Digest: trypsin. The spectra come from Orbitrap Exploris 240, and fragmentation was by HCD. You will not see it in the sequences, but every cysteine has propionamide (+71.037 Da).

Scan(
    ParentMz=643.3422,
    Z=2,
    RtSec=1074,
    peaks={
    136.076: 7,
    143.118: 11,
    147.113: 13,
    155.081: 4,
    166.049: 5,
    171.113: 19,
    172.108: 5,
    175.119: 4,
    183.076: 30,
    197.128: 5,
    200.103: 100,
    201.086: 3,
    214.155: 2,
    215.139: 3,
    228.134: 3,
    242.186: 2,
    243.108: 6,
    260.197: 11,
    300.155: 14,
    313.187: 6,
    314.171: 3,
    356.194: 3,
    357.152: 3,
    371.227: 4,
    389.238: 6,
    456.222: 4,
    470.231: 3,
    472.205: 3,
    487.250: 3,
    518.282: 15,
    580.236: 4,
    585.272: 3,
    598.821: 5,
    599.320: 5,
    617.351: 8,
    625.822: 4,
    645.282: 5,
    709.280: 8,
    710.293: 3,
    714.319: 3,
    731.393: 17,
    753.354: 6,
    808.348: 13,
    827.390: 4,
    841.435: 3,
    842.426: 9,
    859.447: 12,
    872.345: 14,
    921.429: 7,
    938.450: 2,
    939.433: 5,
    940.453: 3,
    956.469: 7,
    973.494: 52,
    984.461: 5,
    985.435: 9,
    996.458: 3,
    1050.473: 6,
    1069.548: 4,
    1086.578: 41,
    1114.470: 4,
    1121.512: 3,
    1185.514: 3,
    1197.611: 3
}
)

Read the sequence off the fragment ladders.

In neutral form, the 2+ precursor at m/z 643.3422 has a mass of 1284.670 Da.

y series | from C-terminus | start H2O + H+ (19.018):
y1 147.113: +128.095 = K
y2 260.197: +113.084 = L/I
y3 389.238: +129.041 = E
y4 518.282: +129.044 = E
y5 617.351: +99.069 = V
y6 731.393: +114.042 = N
y7 859.447: +128.054 = Q
y8 973.494: +114.047 = N
y9 1086.578: +113.084 = L/I
Spacing between the final y ion and MH+: 199.10 = a gap consistent with A + Q

Starting from a proton (1.007), the b series reads from the N-terminus:
b2 200.103: +199.096 = a gap consistent with A + Q
b3 313.187: +113.084 = L/I

The steps fix [199.096 Da]LNQNVEELK, where a mass stands for residues that they leave open. Any L could be I.

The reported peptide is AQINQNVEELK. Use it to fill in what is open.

AQ weighs 199.096, for the gap of 199.096.
Calculated mass 1284.667 Da; observed 1284.670 Da.

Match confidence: near certain, 99%
Labelled peaks:
ion	m/z
y1	147.11
a2	172.11
b2-NH3	183.08
b2	200.10
int. IN	228.13
y2-H2O	242.19
int. NQ	243.11
y2	260.20
b3	313.19
int. QIN	356.19
int. NQN	357.15
y3-H2O	371.23
y3	389.24
int. NQNV	456.22
int. NVEE	472.21
y8^2+	487.25
y4	518.28
y10-H2O^2+	598.82
y10-H2O^2+ isotope	599.32
y5	617.35
y6	731.39
y7-H2O	841.44
y7-NH3	842.43
y7	859.45
y8-NH3	956.47
y8	973.49
y9-NH3	1069.55
y9	1086.58
y10-NH3	1197.61
Apparently also in the isolation window: VAELYEEEM[+15.9949]R/2 at m/z 642.79, with b2 171.11, y1 175.12, b3 300.16, y4 580.24, y5 709.28, y6 872.35, y7 985.44, y8 1114.47, y9 1185.51